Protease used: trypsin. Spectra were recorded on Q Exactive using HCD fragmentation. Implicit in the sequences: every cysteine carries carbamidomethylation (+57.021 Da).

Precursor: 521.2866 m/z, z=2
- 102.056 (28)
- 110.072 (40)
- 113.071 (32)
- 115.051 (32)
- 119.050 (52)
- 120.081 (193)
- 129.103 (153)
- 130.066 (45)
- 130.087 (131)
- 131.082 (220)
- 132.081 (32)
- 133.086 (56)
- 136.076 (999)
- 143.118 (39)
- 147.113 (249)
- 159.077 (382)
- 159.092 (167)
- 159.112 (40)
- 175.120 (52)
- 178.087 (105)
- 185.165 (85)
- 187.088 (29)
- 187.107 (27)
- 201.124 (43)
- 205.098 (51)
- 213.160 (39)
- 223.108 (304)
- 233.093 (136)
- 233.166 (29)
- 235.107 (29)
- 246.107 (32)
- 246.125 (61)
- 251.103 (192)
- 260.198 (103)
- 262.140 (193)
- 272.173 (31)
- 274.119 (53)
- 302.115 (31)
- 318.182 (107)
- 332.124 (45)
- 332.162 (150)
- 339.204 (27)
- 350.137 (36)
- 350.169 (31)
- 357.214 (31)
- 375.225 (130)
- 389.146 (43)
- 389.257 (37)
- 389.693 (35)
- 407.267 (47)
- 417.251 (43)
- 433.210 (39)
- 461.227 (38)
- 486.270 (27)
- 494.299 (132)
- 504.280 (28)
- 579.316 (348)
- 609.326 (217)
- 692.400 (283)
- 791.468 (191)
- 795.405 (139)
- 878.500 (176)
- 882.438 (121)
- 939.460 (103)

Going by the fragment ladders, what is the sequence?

The precursor is at m/z 521.2866, its charge is 2+, and its neutral mass is 1040.559 Da.

Reading the y ions from the C-terminus, with water plus a proton (19.018) as the start:
y1 147.113: +128.095 = K
y2 262.140: +115.027 = D
y3 375.225: +113.085 = L/I
y5 579.316: +204.091 = a mass that would fit F + G
y6 692.400: +113.084 = L/I
y7 791.468: +99.068 = V
y8 878.500: +87.032 = S
Subtract the last y ion from the whole peptide (MH+): 163.07 = Y

b ions read from the N-terminal end; the starting point is a proton (1.007):
b2 251.103: +250.096 = a mass that would fit S + Y
b3 350.169: +99.066 = V

That gives YSVL[204.091]LDK; these steps do not settle the rest. L stands for leucine or isoleucine, which have the same mass.

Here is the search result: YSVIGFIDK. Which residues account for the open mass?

- GF: calculated 204.090, observed 204.091
The whole peptide comes to 1040.554 Da, against 1040.559 measured.

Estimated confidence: 0.99
Peak labels:
  120.081 immonium F
  129.103 y1-H2O
  130.087 y1-NH3
  136.076 immonium Y
  147.113 y1
  159.112 internal SV-CO
  185.165 internal VI-CO
  187.107 internal SV
  205.098 internal GF
  213.160 internal VI
  223.108 a2
  233.093 b2-H2O
  251.103 b2
  262.140 y2
  318.182 internal IGF
  332.162 b3-H2O
  350.169 b3
  357.214 y3-H2O
  375.225 y3
  417.251 internal VIGF
  433.210 internal GFID
  504.280 y4-H2O
  579.316 y5
  692.400 y6
  791.468 y7
  878.500 y8